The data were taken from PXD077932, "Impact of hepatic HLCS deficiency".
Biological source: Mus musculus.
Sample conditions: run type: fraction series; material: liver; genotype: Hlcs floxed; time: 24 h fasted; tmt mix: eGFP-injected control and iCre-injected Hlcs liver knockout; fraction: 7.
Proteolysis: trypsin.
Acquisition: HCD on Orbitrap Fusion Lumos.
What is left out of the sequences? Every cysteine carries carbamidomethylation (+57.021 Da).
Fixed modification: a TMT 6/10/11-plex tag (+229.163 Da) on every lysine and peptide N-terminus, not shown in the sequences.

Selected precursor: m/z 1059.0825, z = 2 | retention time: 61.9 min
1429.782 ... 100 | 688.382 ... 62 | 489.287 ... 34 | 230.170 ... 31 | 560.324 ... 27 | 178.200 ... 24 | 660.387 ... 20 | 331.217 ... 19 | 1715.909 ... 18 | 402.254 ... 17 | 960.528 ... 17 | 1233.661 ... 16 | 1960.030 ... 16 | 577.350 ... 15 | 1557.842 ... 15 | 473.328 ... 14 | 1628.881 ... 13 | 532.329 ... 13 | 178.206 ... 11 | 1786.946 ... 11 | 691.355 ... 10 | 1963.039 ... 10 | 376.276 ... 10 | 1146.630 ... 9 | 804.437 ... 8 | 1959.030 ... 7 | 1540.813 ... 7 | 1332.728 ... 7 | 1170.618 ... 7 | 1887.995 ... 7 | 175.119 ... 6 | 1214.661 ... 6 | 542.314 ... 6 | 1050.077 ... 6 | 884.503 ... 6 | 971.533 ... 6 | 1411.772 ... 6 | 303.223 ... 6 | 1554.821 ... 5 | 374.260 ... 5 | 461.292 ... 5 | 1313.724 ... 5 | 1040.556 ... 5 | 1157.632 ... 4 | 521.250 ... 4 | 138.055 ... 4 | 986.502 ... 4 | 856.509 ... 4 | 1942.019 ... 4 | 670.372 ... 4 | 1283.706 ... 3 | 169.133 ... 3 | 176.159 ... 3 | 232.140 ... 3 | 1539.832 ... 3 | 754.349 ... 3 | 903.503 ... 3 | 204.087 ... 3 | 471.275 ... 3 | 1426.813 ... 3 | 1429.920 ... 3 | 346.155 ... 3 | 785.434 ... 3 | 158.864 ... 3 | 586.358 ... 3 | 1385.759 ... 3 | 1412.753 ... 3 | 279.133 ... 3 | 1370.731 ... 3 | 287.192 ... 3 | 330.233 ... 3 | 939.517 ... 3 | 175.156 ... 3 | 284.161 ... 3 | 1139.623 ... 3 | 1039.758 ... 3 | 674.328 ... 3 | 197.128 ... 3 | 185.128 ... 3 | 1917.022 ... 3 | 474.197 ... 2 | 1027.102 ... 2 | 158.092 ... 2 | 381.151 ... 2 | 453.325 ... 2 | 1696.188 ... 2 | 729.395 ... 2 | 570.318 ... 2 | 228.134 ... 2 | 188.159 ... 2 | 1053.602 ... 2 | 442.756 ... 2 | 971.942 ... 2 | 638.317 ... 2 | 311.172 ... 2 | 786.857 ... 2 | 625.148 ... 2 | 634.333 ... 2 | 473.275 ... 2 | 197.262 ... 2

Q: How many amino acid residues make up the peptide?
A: The peptide has 20 residues.

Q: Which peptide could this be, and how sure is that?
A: TASAQPVSSVGVLGLGTMGR (prob. 0.99)

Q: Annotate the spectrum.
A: 175.119 = y_1, 232.140 = y_2, 521.250 = y_5, 634.333 = y_6, 691.355 = y_7, 804.437 = y_8, 903.503 = y_9, 960.528 = y_10, 1146.630 = y_12, 1233.661 = y_13, 1332.728 = y_14, 1429.782 = y_15, 1557.842 = y_16, 1628.881 = y_17, 1715.909 = y_18, 1786.946 = y_19, 331.217 = b_1, 402.254 = b_2, 489.287 = b_3, 560.324 = b_4, 688.382 = b_5, 785.434 = b_6, 884.503 = b_7, 971.533 = b_8, 1157.632 = b_10, 1214.661 = b_11, 1313.724 = b_12, 1426.813 = b_13, 158.092 = y_1-NH3, 346.155 = y_3-NH3, 674.328 = y_7-NH3, 1411.772 = y_15-H2O, 1412.753 = y_15-NH3, 1539.832 = y_16-H2O, 1540.813 = y_16-NH3, 471.275 = b_3-H2O, 542.314 = b_4-H2O, 670.372 = b_5-H2O, 1040.556 = b_9-H2O, 1139.623 = b_10-H2O, 303.223 = a_1, 374.260 = a_2, 461.292 = a_3, 532.329 = a_4, 660.387 = a_5, 856.509 = a_7, 1050.077 = p-H2O++, 169.133 = int PV-CO, 197.128 = int PV, 228.134 = int GLG, 284.161 = int PVS, 230.170 = intact tag